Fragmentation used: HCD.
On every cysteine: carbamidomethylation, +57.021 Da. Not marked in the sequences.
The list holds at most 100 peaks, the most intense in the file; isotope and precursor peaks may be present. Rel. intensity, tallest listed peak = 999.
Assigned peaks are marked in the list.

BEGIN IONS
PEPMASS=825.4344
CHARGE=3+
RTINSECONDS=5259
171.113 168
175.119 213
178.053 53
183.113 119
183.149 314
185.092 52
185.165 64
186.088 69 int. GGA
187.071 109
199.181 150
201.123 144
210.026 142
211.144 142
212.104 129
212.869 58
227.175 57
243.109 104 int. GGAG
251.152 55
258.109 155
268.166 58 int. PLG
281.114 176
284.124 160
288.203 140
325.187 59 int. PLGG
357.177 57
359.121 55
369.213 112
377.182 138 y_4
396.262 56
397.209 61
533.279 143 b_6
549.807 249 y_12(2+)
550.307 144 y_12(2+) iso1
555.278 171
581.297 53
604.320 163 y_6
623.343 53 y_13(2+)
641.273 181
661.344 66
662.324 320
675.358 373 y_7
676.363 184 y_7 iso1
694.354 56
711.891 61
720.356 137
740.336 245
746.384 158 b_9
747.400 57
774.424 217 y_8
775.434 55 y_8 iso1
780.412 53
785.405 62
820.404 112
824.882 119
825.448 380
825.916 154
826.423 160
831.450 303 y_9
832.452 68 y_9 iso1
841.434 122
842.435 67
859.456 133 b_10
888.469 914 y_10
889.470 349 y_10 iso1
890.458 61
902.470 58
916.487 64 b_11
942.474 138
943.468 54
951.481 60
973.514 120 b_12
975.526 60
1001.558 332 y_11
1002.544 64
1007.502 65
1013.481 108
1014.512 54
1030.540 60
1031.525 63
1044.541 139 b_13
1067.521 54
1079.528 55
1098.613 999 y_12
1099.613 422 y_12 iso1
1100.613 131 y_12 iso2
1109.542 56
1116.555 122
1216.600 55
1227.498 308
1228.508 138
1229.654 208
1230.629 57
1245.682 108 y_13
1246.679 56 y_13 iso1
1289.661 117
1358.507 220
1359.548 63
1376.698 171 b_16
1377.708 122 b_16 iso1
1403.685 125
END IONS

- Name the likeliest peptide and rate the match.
  YGAAGLGGVLGGAGQFPLGGVAARPGFG (confident)

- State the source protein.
  Elastin (ELN, P15502), residues 739 to 766.

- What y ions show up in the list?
  y4, y6, y7, y8, y9, y10, y11, y12 and y13.

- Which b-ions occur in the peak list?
  b6, b9, b10, b11, b12, b13 and b16.

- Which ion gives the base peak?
  The ion y_12 accounts for m/z 1098.613: the last 12 residues (PLGGVAARPGFG), charge 1+.